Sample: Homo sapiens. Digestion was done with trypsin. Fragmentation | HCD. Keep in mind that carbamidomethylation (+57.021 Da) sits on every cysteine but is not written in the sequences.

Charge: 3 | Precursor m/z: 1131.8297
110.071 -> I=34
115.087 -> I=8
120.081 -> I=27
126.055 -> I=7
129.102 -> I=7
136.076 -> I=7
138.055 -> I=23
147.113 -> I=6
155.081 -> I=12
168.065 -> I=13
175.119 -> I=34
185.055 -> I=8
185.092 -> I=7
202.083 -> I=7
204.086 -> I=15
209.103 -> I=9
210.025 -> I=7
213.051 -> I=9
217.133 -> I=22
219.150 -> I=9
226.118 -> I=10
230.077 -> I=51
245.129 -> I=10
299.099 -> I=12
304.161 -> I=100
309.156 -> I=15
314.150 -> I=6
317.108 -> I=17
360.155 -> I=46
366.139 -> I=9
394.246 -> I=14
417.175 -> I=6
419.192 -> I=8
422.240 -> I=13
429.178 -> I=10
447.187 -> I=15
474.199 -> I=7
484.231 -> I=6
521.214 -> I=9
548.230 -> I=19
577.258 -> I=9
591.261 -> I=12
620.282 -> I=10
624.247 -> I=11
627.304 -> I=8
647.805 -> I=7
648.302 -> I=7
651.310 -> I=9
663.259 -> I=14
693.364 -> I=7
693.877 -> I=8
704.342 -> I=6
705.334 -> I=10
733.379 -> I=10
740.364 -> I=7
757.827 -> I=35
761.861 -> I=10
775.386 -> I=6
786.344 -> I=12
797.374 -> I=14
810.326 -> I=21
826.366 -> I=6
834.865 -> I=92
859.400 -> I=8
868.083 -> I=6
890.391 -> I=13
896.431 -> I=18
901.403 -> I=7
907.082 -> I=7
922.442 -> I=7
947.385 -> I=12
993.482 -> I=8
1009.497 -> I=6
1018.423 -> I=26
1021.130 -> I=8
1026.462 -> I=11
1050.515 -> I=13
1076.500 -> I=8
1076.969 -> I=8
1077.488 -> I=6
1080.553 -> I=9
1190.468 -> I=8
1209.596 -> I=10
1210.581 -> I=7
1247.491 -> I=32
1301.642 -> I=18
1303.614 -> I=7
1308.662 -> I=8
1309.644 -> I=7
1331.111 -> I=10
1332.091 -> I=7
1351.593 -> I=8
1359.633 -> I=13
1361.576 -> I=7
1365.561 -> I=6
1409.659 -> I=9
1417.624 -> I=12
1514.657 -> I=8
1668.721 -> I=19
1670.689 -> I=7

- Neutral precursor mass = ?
  Subtract 1.00728 from the m/z and multiply the result by 3: 3392.467 Da.

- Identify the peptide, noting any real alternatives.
  - DNSPFDGPGGNLAHAFQPGPGIGGDAHFDEDER [99%]

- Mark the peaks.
  110.071 = immonium H, 120.081 = immonium F, 155.081 = int. GP, 175.119 = y1, 185.092 = int. SP, 202.083 = a2, 209.103 = int. AH, 213.051 = b2-NH3, 217.133 = int. PF-CO, 226.118 = int. QP, 230.077 = b2, 245.129 = int. PF, 299.099 = b3-H2O, 304.161 = y2, 309.156 = int. PGPG, 317.108 = b3, 360.155 = int. PFD, 417.175 = int. PFDG, 419.192 = y3, 422.240 = int. PGPGI, 447.187 = int. SPFD, 474.199 = y7++, 484.231 = int. HAFQ, 548.230 = y4, 624.247 = y11++, 663.259 = y5, 757.827 = y14++, 786.344 = y15++, 810.326 = y6, 834.865 = y16++, 890.391 = y17-NH3++, 947.385 = y7, 1018.423 = y8, 1026.462 = y30+++, 1190.468 = y10, 1247.491 = y11, 1331.111 = y26++, 1359.633 = y27++, 1361.576 = b14-H2O, 1514.657 = y14, 1668.721 = y16